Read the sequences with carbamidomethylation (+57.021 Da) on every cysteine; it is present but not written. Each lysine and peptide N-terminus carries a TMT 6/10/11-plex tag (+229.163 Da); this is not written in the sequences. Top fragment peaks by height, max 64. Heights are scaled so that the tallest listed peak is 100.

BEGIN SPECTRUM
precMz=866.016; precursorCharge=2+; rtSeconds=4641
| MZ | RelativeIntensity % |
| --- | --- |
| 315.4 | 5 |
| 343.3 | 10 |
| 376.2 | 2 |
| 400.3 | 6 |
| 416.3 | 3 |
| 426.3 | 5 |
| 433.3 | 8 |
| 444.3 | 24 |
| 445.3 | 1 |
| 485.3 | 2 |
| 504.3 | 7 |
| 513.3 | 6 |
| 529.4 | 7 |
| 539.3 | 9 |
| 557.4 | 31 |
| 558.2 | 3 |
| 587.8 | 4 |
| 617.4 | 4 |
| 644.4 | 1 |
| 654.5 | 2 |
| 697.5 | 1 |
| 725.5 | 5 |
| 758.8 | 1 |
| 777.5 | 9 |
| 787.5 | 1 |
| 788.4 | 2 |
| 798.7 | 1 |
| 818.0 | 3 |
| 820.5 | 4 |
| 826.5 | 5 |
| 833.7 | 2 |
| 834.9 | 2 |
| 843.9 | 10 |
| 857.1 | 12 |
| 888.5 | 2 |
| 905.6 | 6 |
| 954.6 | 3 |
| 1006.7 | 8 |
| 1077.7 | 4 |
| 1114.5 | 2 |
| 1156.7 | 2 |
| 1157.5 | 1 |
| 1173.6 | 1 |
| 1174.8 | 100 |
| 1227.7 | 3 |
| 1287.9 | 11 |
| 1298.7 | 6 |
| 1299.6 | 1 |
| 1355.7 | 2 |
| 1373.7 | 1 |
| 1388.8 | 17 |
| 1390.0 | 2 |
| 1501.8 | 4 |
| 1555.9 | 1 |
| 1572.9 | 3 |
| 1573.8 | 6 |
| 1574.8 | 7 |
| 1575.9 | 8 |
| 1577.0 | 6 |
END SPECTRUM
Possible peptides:
#1 LTLPATQCLAGK	0.99
Modified residues: only the fixed ones
Theoretical neutral mass: 1730.0166 Da
Protein: Immunoglobulin heavy constant alpha 1 (IGHA1, P01876)
Residues: 70-81
Taxon: Homo sapiens
Annotated peaks:
1174.8,y9
557.4,b3
444.3,b2
1388.8,y11
857.1,precursor-H2O(2+)
1287.9,y10
343.3,b1
777.5,y5
539.3,b3-H2O or y8(2+)
433.3,y2
1006.7,y7
529.4,a3
504.3,y3
1298.7,b10
905.6,y6
725.5,b5
426.3,b2-H2O
315.4,a1
826.5,b6
617.4,y4
1077.7,y8
558.2,b3 iso1
1227.7,b9
954.6,b7
1114.5,b8
1390.0,y11 iso1
376.2,y1
1156.7,y9-H2O
1355.7,b11
654.5,b4
445.3,b2 iso1
1299.6,b10 iso1
1157.5,y9-H2O iso1

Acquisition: The sample is from Homo sapiens. The sample: material: bronchoalveolar lavage fluid supernatant; mixed groups: active TB pretreatment and end of treatment in one TMT set; extract: albumin and IgG depleted, C18 StageTip fractionated peptides; fraction: fraction 9. Digestion protease: trypsin. Acquisition: CID on Orbitrap Fusion Lumos. MS2 resolution: low (0.5 m/z tolerance).